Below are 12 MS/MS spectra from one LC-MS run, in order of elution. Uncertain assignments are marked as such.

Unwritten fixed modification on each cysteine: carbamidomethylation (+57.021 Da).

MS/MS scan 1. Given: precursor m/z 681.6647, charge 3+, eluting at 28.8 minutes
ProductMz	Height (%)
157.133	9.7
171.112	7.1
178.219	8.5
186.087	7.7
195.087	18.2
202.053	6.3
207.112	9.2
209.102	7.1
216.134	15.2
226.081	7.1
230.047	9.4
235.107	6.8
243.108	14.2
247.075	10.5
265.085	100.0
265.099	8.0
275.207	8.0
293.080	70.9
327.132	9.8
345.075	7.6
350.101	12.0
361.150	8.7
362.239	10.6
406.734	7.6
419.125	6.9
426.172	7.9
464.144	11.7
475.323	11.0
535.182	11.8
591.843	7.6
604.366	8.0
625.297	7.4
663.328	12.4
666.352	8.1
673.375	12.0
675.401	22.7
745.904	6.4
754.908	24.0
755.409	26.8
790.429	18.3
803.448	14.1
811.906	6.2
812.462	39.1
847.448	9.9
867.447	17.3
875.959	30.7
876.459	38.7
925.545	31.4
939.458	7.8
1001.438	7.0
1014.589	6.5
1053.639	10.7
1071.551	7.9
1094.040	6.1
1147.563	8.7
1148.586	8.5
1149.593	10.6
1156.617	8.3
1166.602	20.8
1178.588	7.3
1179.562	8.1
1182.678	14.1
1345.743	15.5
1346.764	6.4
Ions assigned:
275.207  y_2
362.239  y_3
475.323  y_4
604.366  y_5
675.401  y_6
812.462  y_7
406.734  y_7++
925.545  y_8
1053.639  y_9
1182.678  y_10
591.843  y_10++
1345.743  y_11
673.375  y_11++
754.908  y_12++
790.429  y_13++
847.448  y_14++
875.959  y_15++
293.080  b_2
350.101  b_3
464.144  b_4
535.182  b_5
745.904  y_12-H2O++
867.447  y_15-NH3++
265.085  a_2
186.087  int(NA)
207.112  int(AY-CO)
209.102  int(HA)
216.134  int(SK)
235.107  int(AY)
243.108  int(GNA)
327.132  int(YY)
755.409  y_12++ isotope
876.459  y_15++ isotope
Best match: M(diox)EGNAYYEKIHAELSKK
Chance of being right: 0.90
Mods: dioxidation on M1; Molecular formula: C89H139N23O30S; Intensity explained: 70%; Bond coverage: 14 of 16; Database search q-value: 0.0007; Protein: Cytochrome c, class I (Fjoh_1634, A5FJF1)

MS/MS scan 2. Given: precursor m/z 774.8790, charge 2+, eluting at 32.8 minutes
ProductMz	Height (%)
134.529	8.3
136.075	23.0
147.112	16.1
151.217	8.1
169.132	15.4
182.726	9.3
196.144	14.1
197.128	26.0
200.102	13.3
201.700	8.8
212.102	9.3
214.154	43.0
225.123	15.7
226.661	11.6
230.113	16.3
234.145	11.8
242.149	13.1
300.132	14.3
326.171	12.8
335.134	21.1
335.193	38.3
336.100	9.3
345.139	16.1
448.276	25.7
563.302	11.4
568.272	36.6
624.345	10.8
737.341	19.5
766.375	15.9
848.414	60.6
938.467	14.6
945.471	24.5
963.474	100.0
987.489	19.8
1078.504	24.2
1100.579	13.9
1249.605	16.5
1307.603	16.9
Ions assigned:
147.112  y_1
234.145  y_2
335.193  y_3
448.276  y_4
563.302  y_5
963.474  y_8
1078.504  y_9
1307.603  y_11
242.149  b_2
848.414  y_7-H2O
945.471  y_8-H2O
225.123  b_2-NH3
326.171  b_3-NH3
568.272  b_5-H2O
214.154  a_2
766.375  precursor-NH3++
212.102  int(TQ-H2O)
230.113  int(TQ)
300.132  int(PW(ox))
345.139  int(TQD)
Best match: QLTQDPW(ox)TDITSK
Chance of being right: 0.70
Not ruled out: QLTQDP(ox)WTDITSK (confidence 0.05)

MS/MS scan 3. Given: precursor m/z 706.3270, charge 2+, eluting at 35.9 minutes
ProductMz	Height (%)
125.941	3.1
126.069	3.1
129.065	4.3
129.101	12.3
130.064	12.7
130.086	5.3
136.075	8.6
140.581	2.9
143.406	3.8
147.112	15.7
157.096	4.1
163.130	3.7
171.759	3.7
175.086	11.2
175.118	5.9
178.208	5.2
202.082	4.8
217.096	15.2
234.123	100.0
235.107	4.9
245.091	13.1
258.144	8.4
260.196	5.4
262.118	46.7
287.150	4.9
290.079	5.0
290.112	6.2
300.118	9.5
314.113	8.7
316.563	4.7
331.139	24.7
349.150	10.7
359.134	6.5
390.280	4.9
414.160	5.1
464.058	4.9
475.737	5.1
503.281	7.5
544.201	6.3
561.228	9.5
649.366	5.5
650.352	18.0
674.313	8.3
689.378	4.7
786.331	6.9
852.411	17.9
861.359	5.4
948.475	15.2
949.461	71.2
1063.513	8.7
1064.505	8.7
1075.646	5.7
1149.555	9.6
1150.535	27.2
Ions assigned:
147.112  y_1
503.281  y_4
650.352  y_5
852.411  y_7
949.461  y_8
1063.513  y_9
1150.535  y_10
262.118  b_2
349.150  b_3
129.101  y_1-H2O
130.086  y_1-NH3
258.144  y_2-NH3
245.091  b_2-NH3
331.139  b_3-H2O
234.123  a_2
202.082  int(SN)
217.096  int(FS-H2O)
235.107  int(FS)
300.118  int(PSD)
414.160  int(NPSD)
Best match: NFSNPSDFN(deam)LQK
Chance of being right: 0.65
Not ruled out: NFSNPSDFNLQ(deam)K (confidence 0.35)
Protein: SusC-like TonB-dependent receptor (Fjoh_1560, A5FJN2)

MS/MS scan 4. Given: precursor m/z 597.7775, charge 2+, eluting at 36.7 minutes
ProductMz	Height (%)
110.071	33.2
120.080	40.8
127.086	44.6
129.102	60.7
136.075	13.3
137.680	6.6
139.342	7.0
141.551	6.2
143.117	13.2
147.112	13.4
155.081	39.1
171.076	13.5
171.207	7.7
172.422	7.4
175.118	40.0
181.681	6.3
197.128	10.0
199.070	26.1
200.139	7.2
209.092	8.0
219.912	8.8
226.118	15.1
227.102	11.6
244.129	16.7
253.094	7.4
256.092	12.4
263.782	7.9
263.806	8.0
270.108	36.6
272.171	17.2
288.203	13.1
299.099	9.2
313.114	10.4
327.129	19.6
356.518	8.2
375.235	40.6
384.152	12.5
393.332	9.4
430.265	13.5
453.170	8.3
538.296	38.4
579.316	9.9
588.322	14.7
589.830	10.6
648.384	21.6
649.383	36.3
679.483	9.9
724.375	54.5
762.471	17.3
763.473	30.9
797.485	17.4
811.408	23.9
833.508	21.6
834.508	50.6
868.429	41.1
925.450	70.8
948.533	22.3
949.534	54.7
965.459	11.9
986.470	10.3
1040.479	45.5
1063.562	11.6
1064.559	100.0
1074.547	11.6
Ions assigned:
175.118  y_1
288.203  y_2
375.235  y_3
538.296  y_4
724.375  y_5
811.408  y_6
868.429  y_7
925.450  y_8
1040.479  y_9
155.081  b_2
270.108  b_3
327.129  b_4
384.152  b_5
453.170  b_6-H2O
127.086  a_2
136.075  immonium Y
Best match: (+26)-AGDGGSWYSLR
Chance of being right: 0.90
Mods: an acetaldehyde adduct on the N-terminus; Intensity explained: 38%; Bond coverage: 9 of 10; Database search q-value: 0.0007; Protein: TonB-dependent siderophore receptor (Fjoh_4221, A5FC34)

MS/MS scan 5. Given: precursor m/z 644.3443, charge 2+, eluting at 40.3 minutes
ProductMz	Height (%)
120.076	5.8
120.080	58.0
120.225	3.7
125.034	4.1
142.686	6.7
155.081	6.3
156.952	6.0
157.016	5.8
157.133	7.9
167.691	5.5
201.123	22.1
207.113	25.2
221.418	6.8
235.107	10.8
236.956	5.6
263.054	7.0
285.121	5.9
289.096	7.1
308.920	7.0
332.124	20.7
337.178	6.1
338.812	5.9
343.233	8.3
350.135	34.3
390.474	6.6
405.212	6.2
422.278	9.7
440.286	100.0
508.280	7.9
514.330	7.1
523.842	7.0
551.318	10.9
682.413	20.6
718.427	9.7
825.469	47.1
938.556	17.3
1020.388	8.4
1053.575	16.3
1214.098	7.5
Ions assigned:
343.233  y_3
440.286  y_4
682.413  y_6
825.469  y_7
938.556  y_8
1053.575  y_9
235.107  b_2
350.135  b_3
422.278  y_4-H2O
551.318  y_5-H2O
332.124  b_3-H2O
207.113  a_2
120.080  immonium F
Best match: FSDIE(me)LEPPVK
Chance of being right: 0.90
Mods: methylation on E5; Molecular formula: C60H94N12O19; Intensity explained: 67%; Bond coverage: 6 of 10; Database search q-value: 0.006; Protein: Lipid/polyisoprenoid-binding YceI-like domain-containing protein (Fjoh_1778, A5FJ15)

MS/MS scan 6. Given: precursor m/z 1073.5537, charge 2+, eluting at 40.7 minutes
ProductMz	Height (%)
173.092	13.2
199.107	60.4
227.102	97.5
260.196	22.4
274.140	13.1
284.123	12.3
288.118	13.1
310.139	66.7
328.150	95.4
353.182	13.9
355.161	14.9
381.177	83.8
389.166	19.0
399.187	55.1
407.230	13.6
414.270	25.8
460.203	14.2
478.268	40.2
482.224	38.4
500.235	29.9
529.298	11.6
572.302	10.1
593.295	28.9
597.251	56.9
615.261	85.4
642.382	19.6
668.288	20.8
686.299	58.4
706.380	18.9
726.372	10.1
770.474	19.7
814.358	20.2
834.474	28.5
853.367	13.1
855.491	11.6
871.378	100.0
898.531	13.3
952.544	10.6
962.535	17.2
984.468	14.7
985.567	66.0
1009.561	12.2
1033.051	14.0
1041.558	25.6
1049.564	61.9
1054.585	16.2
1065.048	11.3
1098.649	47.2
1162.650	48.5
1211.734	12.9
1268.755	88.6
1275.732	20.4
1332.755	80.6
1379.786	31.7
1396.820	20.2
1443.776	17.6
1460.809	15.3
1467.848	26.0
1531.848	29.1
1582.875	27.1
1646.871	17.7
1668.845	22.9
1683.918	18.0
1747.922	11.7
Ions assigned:
260.196  y_2
407.230  y_3
478.268  y_4
593.295  y_5
706.380  y_6
834.474  y_7
962.535  y_8
1049.564  y_9
1162.650  y_10
1275.732  y_11
1332.755  y_12
1460.809  y_13
1531.848  y_14
1646.871  y_15
1747.922  y_16
227.102  b_2
328.150  b_3
399.187  b_4
500.235  b_5
615.261  b_6
686.299  b_7
814.358  b_8
871.378  b_9
984.468  b_10
1668.845  b_16
414.270  y_4-CH4SO
529.298  y_5-CH4SO
642.382  y_6-CH4SO
770.474  y_7-CH4SO
898.531  y_8-CH4SO
985.567  y_9-CH4SO
1098.649  y_10-CH4SO
1211.734  y_11-CH4SO
1268.755  y_12-CH4SO
1396.820  y_13-CH4SO
1443.776  y_13-NH3
1467.848  y_14-CH4SO
1582.875  y_15-CH4SO
1683.918  y_16-CH4SO
310.139  b_3-H2O
381.177  b_4-H2O
482.224  b_5-H2O
597.251  b_6-H2O
668.288  b_7-H2O
853.367  b_9-H2O
199.107  a_2
1041.558  precursor-CH4SO++
1065.048  precursor-NH3++
173.092  int(TA)
274.140  int(TAT)
288.118  int(ATD)
389.166  int(TATD)
Best match: (+26)-AETATDAQGLLSQKLDAM(ox)LK
Chance of being right: 0.90
Mods: an acetaldehyde adduct on the N-terminus and oxidation on M18; Intensity explained: 92%; Bond coverage: 17 of 19; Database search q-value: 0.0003; Protein: GldL (gldL, A5FIS9)

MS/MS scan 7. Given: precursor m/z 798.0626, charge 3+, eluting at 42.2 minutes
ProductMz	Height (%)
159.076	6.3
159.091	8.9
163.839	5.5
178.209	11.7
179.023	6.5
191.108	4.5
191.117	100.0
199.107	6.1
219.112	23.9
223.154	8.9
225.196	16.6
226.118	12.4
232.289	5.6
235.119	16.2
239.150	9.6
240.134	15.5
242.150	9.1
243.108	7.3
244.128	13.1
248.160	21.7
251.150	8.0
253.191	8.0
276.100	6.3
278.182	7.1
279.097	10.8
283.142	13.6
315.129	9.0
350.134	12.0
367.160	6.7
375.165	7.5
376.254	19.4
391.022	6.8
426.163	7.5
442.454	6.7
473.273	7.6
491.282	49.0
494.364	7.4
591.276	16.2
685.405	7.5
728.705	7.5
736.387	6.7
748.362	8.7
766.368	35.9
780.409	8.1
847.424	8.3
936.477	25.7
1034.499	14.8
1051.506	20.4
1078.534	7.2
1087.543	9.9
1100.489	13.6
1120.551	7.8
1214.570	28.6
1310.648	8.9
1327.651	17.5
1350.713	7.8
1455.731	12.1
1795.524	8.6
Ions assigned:
248.160  y_2
376.254  y_3
491.282  y_4
766.368  y_6
936.477  y_8
1051.506  y_9
1214.570  y_10
1327.651  y_11
1455.731  y_12
1087.543  y_18++
219.112  b_2
473.273  y_4-H2O
748.362  y_6-H2O
847.424  y_7-H2O
1078.534  y_18-H2O++
191.117  a_2
242.150  int(QI)
244.128  int(DK)
276.100  int(GW(diox))
279.097  int(YD)
315.129  int(DAQ)
350.134  int(YDA)
375.165  int(VGW(diox))
426.163  int(FYD)
159.091  immonium W
Best match: AFYDAQIQKLYDAVGW(diox)DKTK
Chance of being right: 0.85
Mods: dioxidation on W16; Molecular formula: C110H162N26O34; Intensity explained: 61%; Bond coverage: 10 of 19; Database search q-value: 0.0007; Protein: Cytochrome c, class I (Fjoh_1634, A5FJF1)

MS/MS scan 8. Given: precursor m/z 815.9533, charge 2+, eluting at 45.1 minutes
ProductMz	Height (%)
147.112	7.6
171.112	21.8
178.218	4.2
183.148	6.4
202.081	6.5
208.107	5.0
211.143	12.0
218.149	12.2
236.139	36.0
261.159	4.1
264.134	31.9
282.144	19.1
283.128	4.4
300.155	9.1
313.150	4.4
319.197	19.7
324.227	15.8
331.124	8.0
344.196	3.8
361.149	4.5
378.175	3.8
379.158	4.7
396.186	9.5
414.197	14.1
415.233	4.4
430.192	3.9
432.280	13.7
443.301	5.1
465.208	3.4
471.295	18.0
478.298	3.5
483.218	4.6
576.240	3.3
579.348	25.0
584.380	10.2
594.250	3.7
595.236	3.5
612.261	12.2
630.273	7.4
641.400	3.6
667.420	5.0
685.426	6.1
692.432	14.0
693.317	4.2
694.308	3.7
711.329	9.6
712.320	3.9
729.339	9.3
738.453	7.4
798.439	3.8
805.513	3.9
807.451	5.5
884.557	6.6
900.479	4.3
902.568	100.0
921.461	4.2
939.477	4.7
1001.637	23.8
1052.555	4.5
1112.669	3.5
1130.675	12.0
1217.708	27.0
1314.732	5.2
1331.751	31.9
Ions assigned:
147.112  y_1
218.149  y_2
319.197  y_3
432.280  y_4
579.348  y_5
692.432  y_6
805.513  y_7
902.568  y_8
1001.637  y_9
1130.675  y_10
1217.708  y_11
1331.751  y_12
300.155  b_2
414.197  b_3
630.273  b_5
729.339  b_6
939.477  b_8
1052.555  b_9
884.557  y_8-H2O
1112.669  y_10-H2O
1314.732  y_12-NH3
282.144  b_2-H2O
283.128  b_2-NH3
396.186  b_3-H2O
483.218  b_4-H2O
612.261  b_5-H2O
711.329  b_6-H2O
712.320  b_6-NH3
921.461  b_8-H2O
183.148  int(PI-CO)
202.081  int(NS)
211.143  int(PI)
261.159  int(IF)
324.227  int(PII)
331.124  int(NSE)
430.192  int(NSEV)
471.295  int(PIIF)
584.380  int(PIIFL)
685.426  int(PIIFLT)
Best match: (ac)-EKNSEVPIIFLTAK
Chance of being right: 0.85
Mods: acetylation on the N-terminus; Molecular formula: C75H123N17O23; Intensity explained: 74%; Bond coverage: 12 of 13; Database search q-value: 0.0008; Protein: Two component transcriptional regulator, winged helix family (Fjoh_3460, A5FEA3)

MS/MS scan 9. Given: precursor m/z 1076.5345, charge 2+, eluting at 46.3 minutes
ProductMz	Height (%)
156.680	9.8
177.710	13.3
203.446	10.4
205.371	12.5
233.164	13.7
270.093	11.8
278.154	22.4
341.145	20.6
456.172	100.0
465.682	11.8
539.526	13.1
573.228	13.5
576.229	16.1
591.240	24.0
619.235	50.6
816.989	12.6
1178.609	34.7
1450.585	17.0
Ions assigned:
278.154  y_2
1178.609  y_10
341.145  b_4
456.172  b_5
619.235  b_6
591.240  a_6
576.229  int(PFDSE)
Best match: (+26)-AGADDYLNKPFDSEVLLMK
Chance of being right: 0.40

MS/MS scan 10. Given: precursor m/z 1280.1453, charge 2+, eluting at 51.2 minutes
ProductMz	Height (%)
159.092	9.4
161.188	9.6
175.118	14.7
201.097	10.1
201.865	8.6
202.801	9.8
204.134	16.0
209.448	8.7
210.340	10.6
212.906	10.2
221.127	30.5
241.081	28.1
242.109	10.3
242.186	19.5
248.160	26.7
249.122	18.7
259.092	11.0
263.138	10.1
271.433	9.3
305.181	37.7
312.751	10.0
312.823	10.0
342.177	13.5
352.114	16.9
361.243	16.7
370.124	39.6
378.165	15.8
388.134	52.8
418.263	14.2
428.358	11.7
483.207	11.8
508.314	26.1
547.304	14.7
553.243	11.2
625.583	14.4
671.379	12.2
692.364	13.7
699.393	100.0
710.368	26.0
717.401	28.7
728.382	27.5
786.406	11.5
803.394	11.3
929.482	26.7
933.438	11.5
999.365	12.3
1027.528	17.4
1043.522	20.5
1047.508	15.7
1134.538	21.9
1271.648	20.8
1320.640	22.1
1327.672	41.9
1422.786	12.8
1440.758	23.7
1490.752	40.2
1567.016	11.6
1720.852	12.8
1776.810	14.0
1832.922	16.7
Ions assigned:
248.160  y_2
361.243  y_3
508.314  y_4
671.379  y_5
786.406  y_6
1047.508  y_9
1134.538  y_10
1320.640  y_12
1490.752  y_14
259.092  b_2
388.134  b_3
728.382  b_6
241.081  b_2-H2O
370.124  b_3-H2O
483.207  b_4-H2O
710.368  b_6-H2O
1271.648  precursor-NH3++
342.177  int(VNQ)
Best match: (ac)-ESELKVNQVGLSVSGGFDYFITK
Chance of being right: 0.85
Mods: acetylation on the N-terminus; Molecular formula: C116H179N27O38; Intensity explained: 36%; Bond coverage: 12 of 22; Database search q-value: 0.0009; Protein: Uncharacterized protein (Fjoh_3442, A5FEB7)

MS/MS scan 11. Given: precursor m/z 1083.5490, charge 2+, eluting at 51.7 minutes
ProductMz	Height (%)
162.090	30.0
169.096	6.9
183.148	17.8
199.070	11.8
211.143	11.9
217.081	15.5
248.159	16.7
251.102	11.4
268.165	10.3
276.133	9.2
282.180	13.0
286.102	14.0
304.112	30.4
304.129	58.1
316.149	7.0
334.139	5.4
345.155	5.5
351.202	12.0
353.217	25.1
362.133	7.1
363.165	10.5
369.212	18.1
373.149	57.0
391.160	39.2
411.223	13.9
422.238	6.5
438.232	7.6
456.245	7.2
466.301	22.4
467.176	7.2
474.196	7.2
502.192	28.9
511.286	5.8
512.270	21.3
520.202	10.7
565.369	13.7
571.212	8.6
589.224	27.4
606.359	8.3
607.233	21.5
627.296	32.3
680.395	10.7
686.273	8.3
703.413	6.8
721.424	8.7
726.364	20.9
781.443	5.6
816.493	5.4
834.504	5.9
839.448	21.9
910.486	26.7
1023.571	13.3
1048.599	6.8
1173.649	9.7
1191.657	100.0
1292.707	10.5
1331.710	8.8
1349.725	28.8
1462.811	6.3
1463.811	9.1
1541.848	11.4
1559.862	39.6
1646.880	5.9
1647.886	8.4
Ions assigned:
248.159  y_2
411.223  y_3
512.270  y_4
627.296  y_5
726.364  y_6
839.448  y_7
910.486  y_8
1023.571  y_9
1191.657  y_11
1292.707  y_12
1349.725  y_13
1462.811  y_14
1559.862  y_15
304.129  b_3
391.160  b_4
520.202  b_5
607.233  b_6
1173.649  y_11-H2O
1331.710  y_13-H2O
1541.848  y_15-H2O
373.149  b_4-H2O
502.192  b_5-H2O
589.224  b_6-H2O
686.273  b_7-H2O
276.133  a_3
363.165  a_4
169.096  int(PA)
183.148  int(PL-CO)
199.070  int(SE-H2O)
211.143  int(PL)
217.081  int(SE)
251.102  int(YS)
268.165  int(PLG)
282.180  int(PAL)
286.102  int(SES-H2O)
304.112  int(SES)
316.149  int(VDT)
353.217  int(PALA)
369.212  int(PLGT)
466.301  int(PALAL)
467.176  int(YSES)
565.369  int(PALALV)
1463.811  y_14 isotope
Best match: (+26)-GGYSESPLGTPALALVDTYTK
Chance of being right: 0.90
Mods: an acetaldehyde adduct on the N-terminus; Intensity explained: 84%; Bond coverage: 16 of 20; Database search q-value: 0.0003; Protein: SusC-like TonB-dependent receptor (Fjoh_0403, A5FMY7)

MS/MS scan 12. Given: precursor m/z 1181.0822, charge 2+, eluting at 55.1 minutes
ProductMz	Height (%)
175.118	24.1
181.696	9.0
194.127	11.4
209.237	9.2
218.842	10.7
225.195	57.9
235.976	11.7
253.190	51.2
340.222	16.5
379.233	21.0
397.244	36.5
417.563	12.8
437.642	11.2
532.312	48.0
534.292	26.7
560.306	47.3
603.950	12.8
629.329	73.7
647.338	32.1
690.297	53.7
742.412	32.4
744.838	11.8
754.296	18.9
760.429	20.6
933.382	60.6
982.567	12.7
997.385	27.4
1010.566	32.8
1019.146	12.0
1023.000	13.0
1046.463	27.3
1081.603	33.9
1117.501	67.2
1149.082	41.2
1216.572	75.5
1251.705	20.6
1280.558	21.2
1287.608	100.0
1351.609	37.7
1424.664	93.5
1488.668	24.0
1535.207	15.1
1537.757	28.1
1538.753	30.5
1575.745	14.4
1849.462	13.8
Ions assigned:
175.118  y_1
754.296  y_6
997.385  y_9
1280.558  y_12
1351.609  y_13
1488.668  y_14
744.838  y_14++
253.190  b_2
340.222  b_3
397.244  b_4
560.306  b_5
647.338  b_6
760.429  b_7
1010.566  b_9
1081.603  b_10
1251.705  b_12
690.297  y_6-CH4SO
933.382  y_9-CH4SO
1046.463  y_10-CH4SO
1117.501  y_11-CH4SO
1216.572  y_12-CH4SO
1287.608  y_13-CH4SO
1424.664  y_14-CH4SO
1537.757  y_15-CH4SO
379.233  b_4-H2O
629.329  b_6-H2O
742.412  b_7-H2O
225.195  a_2
532.312  a_5
982.567  a_9
1149.082  precursor-CH4SO++
1538.753  y_15-CH4SO isotope
Best match: (+26)-IISGYSILHAVALGADM(ox)CNSAR
Chance of being right: 0.90
Mods: an acetaldehyde adduct on the N-terminus and oxidation on M17; Intensity explained: 87%; Bond coverage: 13 of 21; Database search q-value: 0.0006; Protein: Ferredoxin-dependent glutamate synthase (Fjoh_2409, A5FH79)

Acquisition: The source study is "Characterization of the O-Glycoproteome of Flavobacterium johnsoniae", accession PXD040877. Organism of origin: Flavobacterium johnsoniae UW101. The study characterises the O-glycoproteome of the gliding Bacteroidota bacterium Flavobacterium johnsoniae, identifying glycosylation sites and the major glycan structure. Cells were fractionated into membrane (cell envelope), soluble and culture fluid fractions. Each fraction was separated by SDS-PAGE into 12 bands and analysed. Sample details: strain: UW101; extract: SDS-PAGE gel bands, trypsin digest. Digestion: trypsin. Spectra were acquired on Orbitrap Fusion Lumos.